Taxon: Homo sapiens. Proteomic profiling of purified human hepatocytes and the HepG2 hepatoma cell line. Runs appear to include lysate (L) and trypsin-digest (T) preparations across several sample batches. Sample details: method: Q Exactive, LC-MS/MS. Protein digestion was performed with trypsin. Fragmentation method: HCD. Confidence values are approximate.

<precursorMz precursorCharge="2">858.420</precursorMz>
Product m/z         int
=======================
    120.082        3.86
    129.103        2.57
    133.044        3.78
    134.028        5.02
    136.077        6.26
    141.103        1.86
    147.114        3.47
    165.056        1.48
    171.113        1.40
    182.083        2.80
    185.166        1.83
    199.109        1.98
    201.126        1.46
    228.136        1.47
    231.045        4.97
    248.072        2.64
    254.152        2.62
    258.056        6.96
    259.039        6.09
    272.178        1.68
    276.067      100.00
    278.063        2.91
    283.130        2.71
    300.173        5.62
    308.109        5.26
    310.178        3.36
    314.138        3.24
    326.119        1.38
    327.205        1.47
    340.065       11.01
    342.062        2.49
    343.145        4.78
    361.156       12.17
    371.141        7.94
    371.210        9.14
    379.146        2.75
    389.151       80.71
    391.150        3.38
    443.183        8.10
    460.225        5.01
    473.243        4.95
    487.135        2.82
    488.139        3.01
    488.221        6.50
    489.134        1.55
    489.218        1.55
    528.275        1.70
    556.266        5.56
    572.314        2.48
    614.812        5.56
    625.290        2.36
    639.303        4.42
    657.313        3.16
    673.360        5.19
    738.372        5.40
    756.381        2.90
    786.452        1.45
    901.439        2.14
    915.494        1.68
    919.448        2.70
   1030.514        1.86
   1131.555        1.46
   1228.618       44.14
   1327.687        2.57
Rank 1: C(+57.02)N(+0.98)LVPTDEITVYYK, near certain
PTMs: carbamidomethylation on C1 and deamidation on N2
Chemical formula: C77H118N16O26S
Matched intensity: 76%
Taxon: Homo sapiens
Residues whose order the peaks leave open: C1-N2
Peak annotations:
ion	m/z
b2	276.067
b3	389.151
y10	1228.618
a3	361.156
internal PTDE	443.183
b3-H2O	371.141
b2-H2O	258.056
b4	488.221
imm. Y	136.077
b2-NH3	259.039
internal PTDEI	556.266
y10²⁺	614.812
y5	673.360
a4	460.225
y3	473.243
a1	133.044
y1	147.114
y2	310.178
internal PTD	314.138
internal PTDEIT	657.313
a2	248.072
y1-H2O	129.103
y11	1327.687
y4	572.314
internal PT	199.109
y8	1030.514
y7	915.494
internal TV	201.126
y9	1131.555
y6	786.452
internal PT-CO	171.113